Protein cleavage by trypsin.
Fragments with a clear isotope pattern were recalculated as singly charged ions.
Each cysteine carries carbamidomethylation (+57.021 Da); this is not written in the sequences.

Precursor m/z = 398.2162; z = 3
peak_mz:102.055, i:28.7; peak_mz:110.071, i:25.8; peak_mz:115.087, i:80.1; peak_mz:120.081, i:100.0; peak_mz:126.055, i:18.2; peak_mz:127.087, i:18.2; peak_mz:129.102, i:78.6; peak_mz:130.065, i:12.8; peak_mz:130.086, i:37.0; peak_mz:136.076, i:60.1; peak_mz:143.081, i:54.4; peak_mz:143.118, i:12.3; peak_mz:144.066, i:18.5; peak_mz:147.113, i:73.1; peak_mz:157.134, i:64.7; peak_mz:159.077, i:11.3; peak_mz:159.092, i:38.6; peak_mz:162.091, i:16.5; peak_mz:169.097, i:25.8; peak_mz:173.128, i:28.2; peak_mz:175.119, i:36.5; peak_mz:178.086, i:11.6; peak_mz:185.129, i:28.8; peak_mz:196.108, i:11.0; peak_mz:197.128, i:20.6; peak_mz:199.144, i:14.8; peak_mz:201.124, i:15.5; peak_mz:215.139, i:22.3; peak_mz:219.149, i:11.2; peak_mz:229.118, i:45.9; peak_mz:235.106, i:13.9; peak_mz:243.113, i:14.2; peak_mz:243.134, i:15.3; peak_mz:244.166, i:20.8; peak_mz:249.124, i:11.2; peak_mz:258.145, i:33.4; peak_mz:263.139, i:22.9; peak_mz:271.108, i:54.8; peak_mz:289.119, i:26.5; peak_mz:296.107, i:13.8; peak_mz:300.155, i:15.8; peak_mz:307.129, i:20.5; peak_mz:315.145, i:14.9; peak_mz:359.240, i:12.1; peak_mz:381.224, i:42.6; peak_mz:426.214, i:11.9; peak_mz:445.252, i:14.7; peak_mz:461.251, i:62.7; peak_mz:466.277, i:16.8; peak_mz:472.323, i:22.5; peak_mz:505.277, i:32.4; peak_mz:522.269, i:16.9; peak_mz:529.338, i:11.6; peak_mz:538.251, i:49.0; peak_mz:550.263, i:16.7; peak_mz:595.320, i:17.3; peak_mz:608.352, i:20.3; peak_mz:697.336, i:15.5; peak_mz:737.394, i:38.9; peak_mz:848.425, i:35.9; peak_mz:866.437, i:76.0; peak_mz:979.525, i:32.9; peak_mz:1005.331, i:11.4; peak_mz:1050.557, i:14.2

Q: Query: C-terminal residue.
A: The residue is lysine (K).

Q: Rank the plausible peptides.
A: AAALEELNPHK
Match probability: 0.99

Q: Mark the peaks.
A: immonium E (102.06); immonium H (110.07); a2 (115.09); y1-H2O (129.10); y1-NH3 (130.09); b2 (143.08); y1 (147.11); b3-H2O (196.11); y3 (381.22); y5 (608.35); y6 (737.39); y7-H2O (848.43); y7 (866.44); y8 (979.53); y9 (1050.56)

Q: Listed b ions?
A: b2.

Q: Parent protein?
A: Protein TIME FOR COFFEE isoform X1 (LOC104240900, A0A1U7XWW0, Nicotiana sylvestris), residues 585 to 595; number of other genes with the same peptide: 3.

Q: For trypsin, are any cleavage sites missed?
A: No.